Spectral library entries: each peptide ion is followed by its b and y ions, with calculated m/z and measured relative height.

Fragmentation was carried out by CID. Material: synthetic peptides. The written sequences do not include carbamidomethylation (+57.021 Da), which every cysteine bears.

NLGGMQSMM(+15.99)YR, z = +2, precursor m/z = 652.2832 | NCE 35
228.13 14 b2
285.16 5 b3
338.18 12 y2
342.18 5 b4
416.18 2 y6^2
473.22 14 b5
481.70 2 y7^2
485.22 19 y3
510.21 1 y8^2
538.72 29 y9^2
595.26 28 y10^2
601.28 20 b6
616.26 22 y4
688.31 5 b7
703.29 47 y5
819.35 4 b8
831.35 54 y6
962.39 12 y7
966.38 6 b9
1019.41 24 y8
1076.43 100 y9
1129.45 5 b10

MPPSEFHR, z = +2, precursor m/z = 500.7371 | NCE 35
175.12 10 y1
229.10 15 b2
312.18 3 y2
326.15 5 b3
338.16 1 y5^2
386.69 55 y6^2
413.19 7 b4
435.22 80 y7^2
459.25 10 y3
542.23 3 b5
588.29 6 y4
675.32 6 y5
689.30 2 b6
772.37 100 y6
826.36 13 b7
869.43 16 y7

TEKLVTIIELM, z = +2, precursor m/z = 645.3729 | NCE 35
231.10 2 b2
263.14 18 y2
286.18 1 b5^2
359.19 4 b3
392.18 15 y3
393.24 3 b7^2
449.78 7 b8^2
472.28 4 b4
505.27 50 y4
514.31 88 b9^2
530.33 4 y9^2
570.85 60 b10^2
571.34 100 b5
594.85 2 y10^2
618.35 12 y5
672.39 10 b6
719.40 43 y6
785.48 73 b7
818.47 4 y7
898.56 60 b8
931.55 4 y8
1027.60 79 b9
1059.65 7 y9
1140.69 16 b10

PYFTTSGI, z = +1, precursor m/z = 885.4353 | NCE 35
261.12 19 b2
276.16 7 y3
377.20 14 y4
408.19 65 b3
478.25 37 y5
509.24 79 b4
610.29 58 b5
625.32 74 y6
697.32 100 b6
754.34 84 b7
788.38 7 y7